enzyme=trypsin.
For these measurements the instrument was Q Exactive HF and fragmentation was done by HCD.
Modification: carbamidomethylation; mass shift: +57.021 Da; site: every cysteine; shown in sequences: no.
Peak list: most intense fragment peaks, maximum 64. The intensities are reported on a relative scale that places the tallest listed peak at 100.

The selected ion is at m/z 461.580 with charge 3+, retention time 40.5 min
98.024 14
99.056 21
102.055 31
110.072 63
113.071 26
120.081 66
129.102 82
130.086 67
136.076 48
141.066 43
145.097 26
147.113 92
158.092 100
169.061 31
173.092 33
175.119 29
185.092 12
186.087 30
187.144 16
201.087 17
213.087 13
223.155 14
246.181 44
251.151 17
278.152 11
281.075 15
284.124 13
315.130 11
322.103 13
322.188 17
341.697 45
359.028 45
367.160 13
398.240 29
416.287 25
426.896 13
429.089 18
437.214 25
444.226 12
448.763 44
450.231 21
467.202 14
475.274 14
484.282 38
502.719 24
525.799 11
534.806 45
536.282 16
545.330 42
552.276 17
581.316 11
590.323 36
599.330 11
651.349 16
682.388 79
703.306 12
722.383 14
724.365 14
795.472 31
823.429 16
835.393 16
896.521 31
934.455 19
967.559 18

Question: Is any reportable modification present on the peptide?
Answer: None.

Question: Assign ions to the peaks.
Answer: {"y1": 147.113, "y2": 246.181, "y4": 416.287, "y5": 545.330, "y6": 682.388, "y6^2": 341.697, "y7": 795.472, "y7^2": 398.240, "y8": 896.521, "y8^2": 448.763, "y9": 967.559, "y9^2": 484.282, "y10^2": 534.806, "y11^2": 599.330, "b2": 186.087, "b3": 315.130, "y1-H2O": 129.102, "y1-NH3": 130.086, "y9-H2O^2": 475.274, "y10-H2O^2": 525.799, "y11-H2O^2": 590.323, "b2-NH3": 169.061, "a2": 158.092, "internal TA-CO": 145.097, "internal TA": 173.092, "internal AE": 201.087, "internal LH-CO": 223.155, "internal LH": 251.151, "internal HEAV": 437.214, "Imm-E": 102.055, "Imm-H": 110.072}

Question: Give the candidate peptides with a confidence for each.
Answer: NAETATLHEAVVK
Estimated confidence: confident

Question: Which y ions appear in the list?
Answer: y1, y2, y4, y5, y6, y7, y8, y9, y10 and y11.

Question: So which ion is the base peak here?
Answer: The ion observed at m/z 158.092 is a2. It represents the first 2 residues (NA), charge 1+, minus CO.

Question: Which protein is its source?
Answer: Threonine synthase (thrC, D8DYR9), residues 9 to 21.

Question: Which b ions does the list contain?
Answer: b2 and b3.